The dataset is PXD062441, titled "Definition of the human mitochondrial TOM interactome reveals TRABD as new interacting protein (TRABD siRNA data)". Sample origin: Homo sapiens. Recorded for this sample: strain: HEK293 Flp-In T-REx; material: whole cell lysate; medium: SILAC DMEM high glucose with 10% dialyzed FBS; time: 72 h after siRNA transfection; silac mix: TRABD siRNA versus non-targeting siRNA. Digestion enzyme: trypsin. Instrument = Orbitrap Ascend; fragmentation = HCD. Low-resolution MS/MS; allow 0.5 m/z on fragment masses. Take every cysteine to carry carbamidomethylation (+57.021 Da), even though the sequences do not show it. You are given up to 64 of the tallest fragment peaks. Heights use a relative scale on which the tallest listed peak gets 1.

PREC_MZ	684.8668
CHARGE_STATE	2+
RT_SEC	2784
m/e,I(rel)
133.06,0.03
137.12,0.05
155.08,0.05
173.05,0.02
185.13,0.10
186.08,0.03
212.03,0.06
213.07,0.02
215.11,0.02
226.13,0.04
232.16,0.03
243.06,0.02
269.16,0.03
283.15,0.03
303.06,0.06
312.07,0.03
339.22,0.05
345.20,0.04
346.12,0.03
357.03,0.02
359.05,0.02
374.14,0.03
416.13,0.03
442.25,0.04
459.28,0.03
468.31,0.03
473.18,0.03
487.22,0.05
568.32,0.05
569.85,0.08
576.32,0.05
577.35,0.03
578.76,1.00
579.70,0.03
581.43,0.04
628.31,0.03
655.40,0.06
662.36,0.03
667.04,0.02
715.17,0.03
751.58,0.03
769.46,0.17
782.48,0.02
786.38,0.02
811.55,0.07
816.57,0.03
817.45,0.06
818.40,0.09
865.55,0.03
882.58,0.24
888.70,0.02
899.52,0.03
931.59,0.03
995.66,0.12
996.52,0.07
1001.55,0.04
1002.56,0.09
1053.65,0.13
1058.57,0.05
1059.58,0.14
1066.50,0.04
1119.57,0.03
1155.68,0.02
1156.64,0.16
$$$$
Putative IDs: {"AACALLNSGGGVIR[+10.0083]": 0.99}
Monoisotopic mass: 1367.7219 Da
Bonds covered: 7 of 13
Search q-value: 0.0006
Source protein: Schlafen family member 11 (SLFN11, Q7Z7L1)
Residues: 49-62
Precursor neutral mass: 1367.719 Da
Residues whose order the peaks leave open: A1-C3, G9-I13
Ion assignments: 185.13 -> y1; 568.32 -> y6; 655.40 -> y7; 769.46 -> y8; 882.58 -> y9; 995.66 -> y10; 303.06 -> b3; 374.14 -> b4; 487.22 -> b5; 865.55 -> y9-NH3; 1053.65 -> b12-H2O; 459.28 -> a5; 1156.64 -> a13; 996.52 -> y10 isotope